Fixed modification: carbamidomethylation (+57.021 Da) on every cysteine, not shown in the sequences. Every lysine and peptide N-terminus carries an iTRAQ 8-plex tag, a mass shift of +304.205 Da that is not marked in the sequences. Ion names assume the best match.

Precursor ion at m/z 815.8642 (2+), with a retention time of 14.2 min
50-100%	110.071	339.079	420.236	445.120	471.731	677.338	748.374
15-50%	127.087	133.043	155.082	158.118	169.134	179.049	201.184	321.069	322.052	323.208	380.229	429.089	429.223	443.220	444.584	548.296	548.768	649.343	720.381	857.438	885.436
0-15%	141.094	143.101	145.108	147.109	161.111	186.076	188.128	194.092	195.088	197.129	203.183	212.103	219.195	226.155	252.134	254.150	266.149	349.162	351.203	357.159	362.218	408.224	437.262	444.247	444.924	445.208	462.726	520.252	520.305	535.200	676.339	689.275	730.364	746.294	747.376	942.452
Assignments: y1 at 179.05, y2 at 339.08, y4 at 535.20, y6 at 689.28, y7 at 746.29, b1 at 420.24, b2 at 548.30, b3 at 677.34, b4 at 748.37, b5 at 885.44, b6 at 942.45, b6^2+ at 471.73, b7^2+ at 520.25, b8^2+ at 548.77, y2-H2O at 321.07, b4-H2O at 730.36, b6-H2O^2+ at 462.73, a2 at 520.31, a3 at 649.34, a4 at 720.38, a5 at 857.44, int. GP-CO at 127.09, int. GP at 155.08, int. PV-CO at 169.13, int. HG at 195.09, int. PV at 197.13, int. GPG at 212.10, int. PGP at 252.13, int. GPV at 254.15, int. HGPG at 349.16, int. PGPV at 351.20, int. PVC at 357.16, immonium H at 110.07, immonium C(cam) at 133.04
Top hit: DQEAHGPGPVCC, 99%
PTMs: only the fixed ones; Molecular formula: C59[13C]7H103N20[15N]O23S2; Calculated monoisotopic mass: 1629.7182 Da; Error: -2.7 ppm; Share of listed intensity explained: 66%

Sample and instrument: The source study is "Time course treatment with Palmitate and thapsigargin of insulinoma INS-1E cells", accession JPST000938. The biological source of the sample is Rattus rattus. The sample: material: INS-1E insulinoma cells; strain: INS-1E. Proteolytic enzyme: trypsin. Instrument: LTQ Orbitrap Velos, HCD.